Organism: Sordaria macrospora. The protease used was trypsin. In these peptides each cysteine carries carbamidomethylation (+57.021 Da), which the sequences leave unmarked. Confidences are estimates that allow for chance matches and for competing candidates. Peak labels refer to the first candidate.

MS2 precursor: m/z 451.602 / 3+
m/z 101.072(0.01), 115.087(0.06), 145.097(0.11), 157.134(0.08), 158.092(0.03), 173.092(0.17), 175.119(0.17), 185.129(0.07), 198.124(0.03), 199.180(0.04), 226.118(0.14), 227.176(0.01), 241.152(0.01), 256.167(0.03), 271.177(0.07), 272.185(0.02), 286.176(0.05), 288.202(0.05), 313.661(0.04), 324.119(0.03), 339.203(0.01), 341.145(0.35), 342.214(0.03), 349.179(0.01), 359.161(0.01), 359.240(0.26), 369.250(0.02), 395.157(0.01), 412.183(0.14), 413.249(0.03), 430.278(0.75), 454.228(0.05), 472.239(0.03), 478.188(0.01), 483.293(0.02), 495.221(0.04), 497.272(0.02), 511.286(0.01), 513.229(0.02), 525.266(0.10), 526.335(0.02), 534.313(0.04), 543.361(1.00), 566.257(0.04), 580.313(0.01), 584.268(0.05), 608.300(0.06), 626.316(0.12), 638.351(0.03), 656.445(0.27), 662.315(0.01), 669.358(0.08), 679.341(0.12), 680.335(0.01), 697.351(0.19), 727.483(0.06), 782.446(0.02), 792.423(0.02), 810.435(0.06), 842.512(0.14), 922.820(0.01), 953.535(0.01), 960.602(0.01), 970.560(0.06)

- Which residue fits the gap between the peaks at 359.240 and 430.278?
  Here the gap is 71.038, a match for alanine (A) with its residue mass of 71.037.

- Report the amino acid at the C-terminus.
  It is arginine (R).

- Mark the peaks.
  101.072 (imm Q), 145.097 (a2), 157.134 (internal AL-CO), 158.092 (y1-NH3), 173.092 (b2), 175.119 (y1), 185.129 (internal AL), 198.124 (internal PQ-CO), 199.180 (internal IL-CO), 226.118 (internal PQ), 227.176 (internal IL), 256.167 (internal LAA), 271.177 (y2-NH3), 272.185 (y5 2+), 286.176 (b3), 288.202 (y2), 339.203 (internal LPQ), 341.145 (internal PQD), 342.214 (y3-NH3), 359.240 (y3), 369.250 (internal AILA), 412.183 (internal PQDA), 413.249 (y4-NH3), 430.278 (y4), 454.228 (internal LPQD), 483.293 (a5), 511.286 (b5), 525.266 (internal PQDAI), 526.335 (y5-NH3), 534.313 (y10 2+), 543.361 (y5), 608.300 (b6-H2O), 626.316 (b6), 638.351 (internal PQDAIL), 656.445 (y6), 669.358 (a7), 679.341 (b7-H2O), 697.351 (b7), 727.483 (y7), 782.446 (a8), 792.423 (b8-H2O), 810.435 (b8), 842.512 (y8), 953.535 (y9-NH3), 970.560 (y9)

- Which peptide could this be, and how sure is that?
  TALPQDAILAAIR
Assignment confidence: near certain, 99%
Other possibilities: none

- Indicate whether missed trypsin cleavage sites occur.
  Count: 0.

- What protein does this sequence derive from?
  xanthine dehydrogenase (SMACR_04084, A0A8S8ZLZ7), residues 430 to 442.

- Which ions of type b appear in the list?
  b2, b3, b5, b6, b7 and b8.

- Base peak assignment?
  The annotation at m/z 543.361 is y5, which stands for the last 5 residues (LAAIR), charge 1+.